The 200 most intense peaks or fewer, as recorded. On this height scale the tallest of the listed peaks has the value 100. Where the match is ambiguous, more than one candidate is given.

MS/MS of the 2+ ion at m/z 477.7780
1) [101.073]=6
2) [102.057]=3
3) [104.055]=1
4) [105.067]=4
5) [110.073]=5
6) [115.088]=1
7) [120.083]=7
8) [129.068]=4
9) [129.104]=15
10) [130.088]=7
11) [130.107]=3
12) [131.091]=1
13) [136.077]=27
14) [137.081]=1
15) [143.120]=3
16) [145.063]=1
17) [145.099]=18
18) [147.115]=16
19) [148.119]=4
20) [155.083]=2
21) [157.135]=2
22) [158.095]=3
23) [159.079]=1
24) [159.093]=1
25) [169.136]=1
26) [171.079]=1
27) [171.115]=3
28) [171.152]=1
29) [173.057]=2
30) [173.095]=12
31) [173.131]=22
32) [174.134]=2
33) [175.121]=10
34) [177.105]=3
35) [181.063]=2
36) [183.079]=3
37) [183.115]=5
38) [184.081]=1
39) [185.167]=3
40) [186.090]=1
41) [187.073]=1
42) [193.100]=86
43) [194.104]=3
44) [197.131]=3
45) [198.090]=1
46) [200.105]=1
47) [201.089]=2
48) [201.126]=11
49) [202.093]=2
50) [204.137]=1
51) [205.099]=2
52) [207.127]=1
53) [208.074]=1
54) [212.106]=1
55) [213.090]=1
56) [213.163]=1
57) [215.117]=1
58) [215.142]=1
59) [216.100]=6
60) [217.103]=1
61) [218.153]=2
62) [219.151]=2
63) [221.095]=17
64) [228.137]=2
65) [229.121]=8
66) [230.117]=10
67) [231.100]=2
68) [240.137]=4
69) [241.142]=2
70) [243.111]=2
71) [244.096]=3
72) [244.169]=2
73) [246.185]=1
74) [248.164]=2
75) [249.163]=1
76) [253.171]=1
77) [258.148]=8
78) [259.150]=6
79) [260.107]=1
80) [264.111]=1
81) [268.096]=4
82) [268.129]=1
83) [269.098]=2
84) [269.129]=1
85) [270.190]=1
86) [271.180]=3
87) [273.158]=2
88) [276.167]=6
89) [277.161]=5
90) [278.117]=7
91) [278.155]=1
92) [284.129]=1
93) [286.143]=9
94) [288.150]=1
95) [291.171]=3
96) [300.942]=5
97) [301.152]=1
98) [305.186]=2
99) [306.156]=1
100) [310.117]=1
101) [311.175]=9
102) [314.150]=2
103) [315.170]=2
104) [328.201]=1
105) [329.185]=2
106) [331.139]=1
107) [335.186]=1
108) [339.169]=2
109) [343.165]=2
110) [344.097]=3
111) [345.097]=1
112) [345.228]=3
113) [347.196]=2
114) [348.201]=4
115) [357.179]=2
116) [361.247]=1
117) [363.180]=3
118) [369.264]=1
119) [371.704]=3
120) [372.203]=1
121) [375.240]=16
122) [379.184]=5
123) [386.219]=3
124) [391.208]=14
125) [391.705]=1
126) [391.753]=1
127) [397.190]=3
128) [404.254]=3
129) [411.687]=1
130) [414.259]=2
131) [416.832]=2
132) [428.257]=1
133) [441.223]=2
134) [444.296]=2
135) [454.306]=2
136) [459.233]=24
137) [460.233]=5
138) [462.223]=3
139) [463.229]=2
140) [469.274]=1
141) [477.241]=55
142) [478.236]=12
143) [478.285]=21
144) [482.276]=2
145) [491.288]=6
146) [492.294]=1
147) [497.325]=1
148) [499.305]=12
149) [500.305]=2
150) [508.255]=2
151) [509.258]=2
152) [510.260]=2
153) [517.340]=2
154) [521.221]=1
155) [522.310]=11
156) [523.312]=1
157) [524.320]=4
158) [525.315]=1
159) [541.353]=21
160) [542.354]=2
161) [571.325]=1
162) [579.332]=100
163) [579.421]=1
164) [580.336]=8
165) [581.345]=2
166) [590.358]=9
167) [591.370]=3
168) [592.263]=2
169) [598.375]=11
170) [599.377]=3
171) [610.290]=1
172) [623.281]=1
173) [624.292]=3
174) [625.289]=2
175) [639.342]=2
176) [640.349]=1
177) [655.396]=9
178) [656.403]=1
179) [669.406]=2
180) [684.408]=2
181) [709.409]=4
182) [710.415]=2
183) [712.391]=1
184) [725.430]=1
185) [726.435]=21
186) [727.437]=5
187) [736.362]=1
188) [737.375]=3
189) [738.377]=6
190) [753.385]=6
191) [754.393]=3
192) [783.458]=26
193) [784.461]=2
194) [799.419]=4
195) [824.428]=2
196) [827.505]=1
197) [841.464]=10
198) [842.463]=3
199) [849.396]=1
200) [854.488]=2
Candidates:
1. LDGAVLRPN | near certain
Modifications: none | Formula: C41H71N13O13 | Calculated mass: 953.5294 Da | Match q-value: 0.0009 | Source protein: protein acetyllysine N-acetyltransferase (C122C_0767, A0A9Q3SZ70) | Position in protein: 147-155 | Organism: Leuconostoc gasicomitatum | Neutral mass: 953.541 Da | Peptide ends: one end was not made by the enzyme
Ion assignments:
- a2, 201.126
- y2-H2O, 212.106
- y2-NH3, 213.090
- b2, 229.121
- y2, 230.117
- a3, 258.148
- b3-H2O, 268.129
- b3, 286.143
- a4, 329.185
- b4-H2O, 339.169
- b4, 357.179
- y3, 386.219
- y4-NH3, 482.276
- y4, 499.305
- y4 M+1, 500.305
- y5, 598.375
- y5 M+1, 599.377
- y6, 669.406
- y7-NH3, 709.409
- y7-NH3 M+1, 710.415
- y7, 726.435
- y7 M+1, 727.437
- y8, 841.464
- y8 M+1, 842.463

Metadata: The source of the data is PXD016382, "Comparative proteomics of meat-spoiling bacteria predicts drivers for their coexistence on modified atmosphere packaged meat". Conditions of this sample: material: bacterial cells; medium: meat simulation medium; time: exponential growth phase. The enzyme used for digestion was trypsin. Instrument = Q Exactive HF-X; fragmentation = HCD.